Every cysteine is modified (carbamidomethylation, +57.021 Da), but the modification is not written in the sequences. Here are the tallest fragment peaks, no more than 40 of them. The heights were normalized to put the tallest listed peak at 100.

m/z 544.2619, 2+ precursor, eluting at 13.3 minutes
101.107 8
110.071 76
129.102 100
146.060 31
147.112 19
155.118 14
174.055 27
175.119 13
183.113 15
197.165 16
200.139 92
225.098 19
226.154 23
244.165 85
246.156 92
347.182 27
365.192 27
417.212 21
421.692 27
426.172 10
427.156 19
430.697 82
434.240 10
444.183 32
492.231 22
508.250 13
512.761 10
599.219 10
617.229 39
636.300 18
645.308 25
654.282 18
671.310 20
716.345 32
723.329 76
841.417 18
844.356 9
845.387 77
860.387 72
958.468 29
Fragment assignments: 101.107 K immonium | 110.071 H immonium | 129.102 y1-H2O | 147.112 y1 | 200.139 a2 | 225.098 internal HS | 226.154 y2-H2O | 244.165 y2 | 347.182 b3-H2O | 365.192 b3 | 417.212 y3-NH3 | 421.692 y7-H2O++ | 427.156 internal HSSD | 430.697 y7++ | 434.240 y3 | 636.300 y5 | 654.282 b6 | 723.329 y6 | 844.356 b7 | 860.387 y7
Peptide candidates: {"NIHSSDW(kyn)PK": "90%"}
Backbone bonds with an ion: 6 of 8
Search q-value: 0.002

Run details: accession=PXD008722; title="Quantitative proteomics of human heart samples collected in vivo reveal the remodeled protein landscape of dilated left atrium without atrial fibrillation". organism=Homo sapiens. Recorded for this sample: material: right atrium biopsy; clinical group: mitral valve regurgitation; fraction: 12. Enzyme: trypsin. Acquired on Q Exactive with HCD.